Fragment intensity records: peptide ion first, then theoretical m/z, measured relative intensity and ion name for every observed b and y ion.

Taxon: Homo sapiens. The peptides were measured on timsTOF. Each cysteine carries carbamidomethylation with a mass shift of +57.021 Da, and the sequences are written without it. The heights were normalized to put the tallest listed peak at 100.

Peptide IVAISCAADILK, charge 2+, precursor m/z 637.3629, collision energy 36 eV
213.160: 15 b2;
284.197: 42 b3;
373.281: 56 y3;
397.281: 36 b4;
488.308: 23 y4;
559.345: 38 y5;
630.382: 51 y6;
790.413: 75 y7;
877.445: 100 y8;
901.445: 27 b9;
990.529: 33 y9;
1061.566: 48 y10;
1160.634: 41 y11

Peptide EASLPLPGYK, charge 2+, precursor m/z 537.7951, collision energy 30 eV
288.119: 22 b3;
367.198: 23 y3;
464.250: 62 y4;
577.334: 16 y5;
674.387: 100 y6;
765.414: 27 b8;
787.471: 14 y7;
874.503: 39 y8;
945.540: 15 y9

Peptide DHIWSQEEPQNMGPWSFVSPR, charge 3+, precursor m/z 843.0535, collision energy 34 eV
253.093: 30 b2;
359.204: 40 y3;
366.177: 24 b3;
458.272: 37 y4;
488.256: 100 y8^2+;
513.220: 51 b8^2+;
516.767: 58 y9^2+;
552.257: 5 b4;
561.746: 38 b9^2+;
605.341: 57 y5;
639.289: 27 b5;
639.308: 49 y11^2+;
682.797: 34 b11^2+;
692.373: 41 y6;
703.338: 33 y12^2+;
748.317: 38 b12^2+;
751.864: 43 y13^2+;
767.347: 17 b6;
776.828: 52 b13^2+;
878.452: 6 y7;
896.390: 28 b7;
961.910: 34 b16^2+;
975.505: 35 y8;
1025.432: 36 b8;
1032.526: 6 y9;
1035.444: 33 b17^2+;
1128.494: 34 b19^2+;
1163.567: 42 y10;
1277.609: 34 y11;
1364.587: 21 b11

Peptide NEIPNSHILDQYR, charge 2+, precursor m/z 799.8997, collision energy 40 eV
244.093: 50 b2;
357.177: 69 b3;
466.241: 53 y3;
581.268: 22 y4;
655.305: 77 b6;
694.352: 29 y5;
792.363: 51 b7;
807.436: 38 y6;
905.448: 8 b8;
1018.532: 63 b9;
1031.527: 31 y8;
1145.570: 23 y9;
1242.623: 100 y10

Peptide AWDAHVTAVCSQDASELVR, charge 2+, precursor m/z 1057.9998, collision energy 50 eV
387.271: 100 y3;
680.315: 97 b6;
781.363: 34 b7;
917.469: 38 y8;
1164.531: 39 y10;
1263.600: 73 y11

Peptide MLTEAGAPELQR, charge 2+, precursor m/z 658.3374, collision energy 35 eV
346.180: 39 b3;
416.262: 26 y3;
545.304: 43 y4;
546.259: 14 b5;
603.281: 30 b6;
642.357: 100 y5;
713.394: 46 y6;
770.416: 44 y7;
771.371: 5 b8;
841.453: 86 y8;
970.495: 35 y9;
1071.543: 26 y10